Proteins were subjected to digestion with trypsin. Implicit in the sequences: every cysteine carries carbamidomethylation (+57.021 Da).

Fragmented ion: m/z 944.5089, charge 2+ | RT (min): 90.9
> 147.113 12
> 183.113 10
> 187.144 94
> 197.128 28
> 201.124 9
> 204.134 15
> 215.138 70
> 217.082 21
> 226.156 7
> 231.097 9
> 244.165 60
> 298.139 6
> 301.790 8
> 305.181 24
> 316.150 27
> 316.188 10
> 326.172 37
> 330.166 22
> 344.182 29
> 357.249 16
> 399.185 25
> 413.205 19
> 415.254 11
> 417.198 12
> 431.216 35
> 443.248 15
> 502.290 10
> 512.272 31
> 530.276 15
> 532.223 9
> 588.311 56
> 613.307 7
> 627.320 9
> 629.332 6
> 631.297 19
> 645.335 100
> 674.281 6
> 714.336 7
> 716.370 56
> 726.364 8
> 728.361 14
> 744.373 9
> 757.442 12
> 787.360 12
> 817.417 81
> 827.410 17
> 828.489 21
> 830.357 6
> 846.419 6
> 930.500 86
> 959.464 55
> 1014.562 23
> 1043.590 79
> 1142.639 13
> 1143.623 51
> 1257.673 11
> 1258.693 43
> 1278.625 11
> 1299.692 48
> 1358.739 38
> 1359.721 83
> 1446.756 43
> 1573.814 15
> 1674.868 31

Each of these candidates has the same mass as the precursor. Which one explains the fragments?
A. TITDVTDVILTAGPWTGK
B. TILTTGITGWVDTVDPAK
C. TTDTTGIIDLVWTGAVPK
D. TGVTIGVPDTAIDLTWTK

Candidate A.

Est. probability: 0.99
Identified fragments: 147.113 y(1), 204.134 y(2), 305.181 y(3), 588.311 y(5), 645.335 y(6), 716.370 y(7), 817.417 y(8), 930.500 y(9), 1043.590 y(10), 1142.639 y(11), 1257.673 y(12), 1358.739 y(13), 215.138 b(2), 316.188 b(3), 431.216 b(4), 530.276 b(5), 627.320 y(6)-H2O, 197.128 b(2)-H2O, 413.205 b(4)-H2O, 512.272 b(5)-H2O, 827.410 b(8)-H2O, 187.144 a(2), 502.290 a(5), 183.113 internal-VT-H2O, 201.124 internal-VT, 217.082 internal-TD, 298.139 internal-TDV-H2O, 316.150 internal-TDV, 330.166 internal-ITD, 417.198 internal-TDVT
Likely interfering peptide: LTEVFGVEWASEAIIPK (2+, m/z 945.01): 244.165 y(2), 344.182 b(3), 357.249 y(3), 443.248 b(4), 757.442 y(7), 1014.562 y(9), 1299.692 y(12), 1446.756 y(13), 1674.868 y(15)